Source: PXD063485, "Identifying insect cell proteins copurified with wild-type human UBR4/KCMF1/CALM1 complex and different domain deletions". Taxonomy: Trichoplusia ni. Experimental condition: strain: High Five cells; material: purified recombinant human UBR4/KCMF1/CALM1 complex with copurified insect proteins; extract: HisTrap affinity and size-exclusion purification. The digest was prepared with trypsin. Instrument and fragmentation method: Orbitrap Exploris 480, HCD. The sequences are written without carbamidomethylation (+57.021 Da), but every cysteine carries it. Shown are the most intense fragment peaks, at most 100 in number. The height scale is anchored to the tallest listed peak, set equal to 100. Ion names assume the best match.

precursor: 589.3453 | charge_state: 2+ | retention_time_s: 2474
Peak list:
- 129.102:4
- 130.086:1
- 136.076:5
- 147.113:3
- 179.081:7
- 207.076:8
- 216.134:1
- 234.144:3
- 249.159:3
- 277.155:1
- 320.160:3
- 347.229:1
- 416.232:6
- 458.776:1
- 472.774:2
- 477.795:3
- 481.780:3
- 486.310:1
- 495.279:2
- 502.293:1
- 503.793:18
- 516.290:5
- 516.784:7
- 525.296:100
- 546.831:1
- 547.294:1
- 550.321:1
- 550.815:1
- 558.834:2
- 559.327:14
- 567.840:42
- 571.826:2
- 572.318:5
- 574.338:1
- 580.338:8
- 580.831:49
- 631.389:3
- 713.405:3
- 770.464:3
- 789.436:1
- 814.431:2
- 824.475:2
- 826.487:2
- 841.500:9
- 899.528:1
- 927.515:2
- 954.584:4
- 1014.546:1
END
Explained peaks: 580.831 precursor-NH3^2; 841.500 y7-NH3; 207.076 b1; 580.338 precursor-H2O^2; 179.081 a1; 416.232 b6^2; 516.290 b8^2; 136.076 Y immonium; 129.102 y1-H2O; 954.584 y8-NH3; 320.160 b2; 477.795 y8-NH3^2; 631.389 y5; 234.144 y2; 770.464 y6-NH3; 147.113 y1; 814.431 b6-NH3; 472.774 b7^2; 927.515 b7-NH3; 130.086 y1-NH3; 1014.546 b8-NH3; 216.134 y2-H2O; 547.294 b4; 347.229 y3; 486.310 y8^2
Possible identities:
1. [Carbamyl]-YLARQRLSK | 0.85
2. other | 0.15
Mods: carbamylation on the N-terminus; Elemental formula: C51H88N18O14; Calculated mass: 1176.6727 Da; Precursor error: +2.8 ppm; Explained intensity: 38%; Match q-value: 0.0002; Observed mass: 1176.676 Da; Residues whose order the peaks leave open: A3-R4, Q5-R6